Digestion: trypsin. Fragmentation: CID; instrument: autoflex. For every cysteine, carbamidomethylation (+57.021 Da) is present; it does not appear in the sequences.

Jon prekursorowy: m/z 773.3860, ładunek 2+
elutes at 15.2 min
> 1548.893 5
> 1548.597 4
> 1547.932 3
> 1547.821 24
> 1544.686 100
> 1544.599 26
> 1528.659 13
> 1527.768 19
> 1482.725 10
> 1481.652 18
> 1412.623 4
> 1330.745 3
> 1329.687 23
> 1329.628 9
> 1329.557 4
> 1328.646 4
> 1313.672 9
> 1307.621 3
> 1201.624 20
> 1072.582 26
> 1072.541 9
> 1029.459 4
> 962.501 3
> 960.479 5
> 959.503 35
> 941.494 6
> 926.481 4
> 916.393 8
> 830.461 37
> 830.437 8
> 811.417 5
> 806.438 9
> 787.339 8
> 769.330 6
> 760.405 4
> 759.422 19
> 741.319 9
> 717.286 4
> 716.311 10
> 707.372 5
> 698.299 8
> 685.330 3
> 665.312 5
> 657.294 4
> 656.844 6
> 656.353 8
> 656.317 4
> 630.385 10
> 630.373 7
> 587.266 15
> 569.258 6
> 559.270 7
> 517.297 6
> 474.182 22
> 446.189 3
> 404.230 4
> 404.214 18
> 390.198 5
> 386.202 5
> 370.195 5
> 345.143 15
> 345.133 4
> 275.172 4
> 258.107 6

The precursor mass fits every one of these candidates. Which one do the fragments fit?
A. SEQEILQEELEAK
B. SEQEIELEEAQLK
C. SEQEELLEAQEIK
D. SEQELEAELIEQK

D. Matching the b and y ions to the spectrum gives 8 for A, 9 for B, 9 for C and 17 for D.

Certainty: very strong
Annotated peaks: 830.461 (y7), 959.503 (y8), 1072.582 (y9), 1329.687 (y11), 474.182 (b4), 1201.624 (y10), 759.422 (y6), 404.214 (y3), 345.143 (b3), 587.266 (b5), 716.311 (b6), 630.385 (y5), 656.353 (y11-H2O++), 916.393 (b8), 698.299 (b6-H2O), 787.339 (b7), 559.270 (a5), 656.844 (y11-NH3++), 517.297 (y4), 769.330 (b7-H2O), 941.494 (y8-H2O), 258.107 (EQ internal), 569.258 (b5-H2O), 386.202 (y3-H2O), 1029.459 (b9), 275.172 (y2), 446.189 (a4)